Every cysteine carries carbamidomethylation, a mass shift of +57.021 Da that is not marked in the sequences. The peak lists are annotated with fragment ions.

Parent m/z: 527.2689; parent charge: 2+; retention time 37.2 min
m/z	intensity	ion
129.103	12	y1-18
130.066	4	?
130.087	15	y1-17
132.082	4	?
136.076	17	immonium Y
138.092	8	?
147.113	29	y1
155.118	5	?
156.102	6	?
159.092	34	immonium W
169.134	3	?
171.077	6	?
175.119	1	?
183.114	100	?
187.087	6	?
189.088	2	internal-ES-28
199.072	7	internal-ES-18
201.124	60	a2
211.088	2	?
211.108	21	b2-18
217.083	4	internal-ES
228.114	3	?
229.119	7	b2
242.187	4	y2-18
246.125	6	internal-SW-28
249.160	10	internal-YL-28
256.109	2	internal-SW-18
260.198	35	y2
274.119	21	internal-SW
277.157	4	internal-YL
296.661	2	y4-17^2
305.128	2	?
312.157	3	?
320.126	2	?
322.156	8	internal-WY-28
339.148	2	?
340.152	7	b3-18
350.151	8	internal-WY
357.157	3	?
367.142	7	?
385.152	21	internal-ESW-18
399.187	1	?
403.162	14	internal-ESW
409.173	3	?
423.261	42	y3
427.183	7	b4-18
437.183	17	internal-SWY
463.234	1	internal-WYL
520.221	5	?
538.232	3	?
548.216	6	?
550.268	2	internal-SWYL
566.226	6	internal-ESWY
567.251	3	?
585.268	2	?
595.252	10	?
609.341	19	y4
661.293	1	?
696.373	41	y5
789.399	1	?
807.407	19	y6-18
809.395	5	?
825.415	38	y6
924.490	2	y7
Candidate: EVESWYLK
Estimated confidence: 99%
Mods: none | Molecular formula: C50H72N10O15 | Theoretical neutral mass: 1052.5179 Da | Intensity explained: 73% | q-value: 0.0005 | Neutral mass: 1052.523 Da

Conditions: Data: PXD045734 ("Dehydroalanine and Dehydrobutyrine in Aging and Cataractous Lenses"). organism=Homo sapiens. Experimental condition: material: lens fiber cells; extract: urea-insoluble fraction; lens region: outer nucleus. Digest: trypsin. Fragmentation was carried out by HCD, with Q Exactive as the instrument.